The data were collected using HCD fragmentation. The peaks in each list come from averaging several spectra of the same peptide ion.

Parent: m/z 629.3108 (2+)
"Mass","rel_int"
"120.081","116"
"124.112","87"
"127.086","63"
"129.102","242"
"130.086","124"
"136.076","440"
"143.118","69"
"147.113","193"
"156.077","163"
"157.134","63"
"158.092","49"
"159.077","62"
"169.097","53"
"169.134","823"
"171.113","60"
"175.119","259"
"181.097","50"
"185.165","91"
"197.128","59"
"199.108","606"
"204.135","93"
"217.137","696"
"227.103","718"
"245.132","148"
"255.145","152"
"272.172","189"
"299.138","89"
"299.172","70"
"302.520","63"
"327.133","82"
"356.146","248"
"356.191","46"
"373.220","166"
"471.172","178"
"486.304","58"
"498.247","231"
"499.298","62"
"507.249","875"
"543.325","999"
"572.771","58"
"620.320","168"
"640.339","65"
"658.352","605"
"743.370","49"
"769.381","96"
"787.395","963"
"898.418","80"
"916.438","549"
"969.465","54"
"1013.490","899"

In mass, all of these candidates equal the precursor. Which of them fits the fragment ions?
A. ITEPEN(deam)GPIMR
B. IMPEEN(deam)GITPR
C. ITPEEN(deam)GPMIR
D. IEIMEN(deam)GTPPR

Pick B, IMPEEN(deam)GITPR. Ion types: b and y; matched: 2 for A, 12 for B, 2 for C and 3 for D.

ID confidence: 99%
Interpreted peaks: y1 +R = 175.12, y2 +P = 272.17, y3 +T = 373.22, y4 +I = 486.30, y5 +G = 543.33, y6 +N(deam) = 658.35, y7 +E = 787.40, y8 +E = 916.44, y9 +P = 1013.49, y9 2+ = 507.25, y10 2+ +M = 572.77, b2 +IM = 245.13, y1-NH3 = 158.09, y2-NH3 = 255.15, y3-NH3 = 356.19, y6-H2O = 640.34, y7-H2O = 769.38, y9-H2O 2+ = 498.25, a2 = 217.14, internal GI-CO = 143.12, internal GI = 171.11, internal TP-H2O = 181.10, internal TP = 199.11, internal PE = 227.10, internal PEE = 356.15, internal PEEN(deam) = 471.17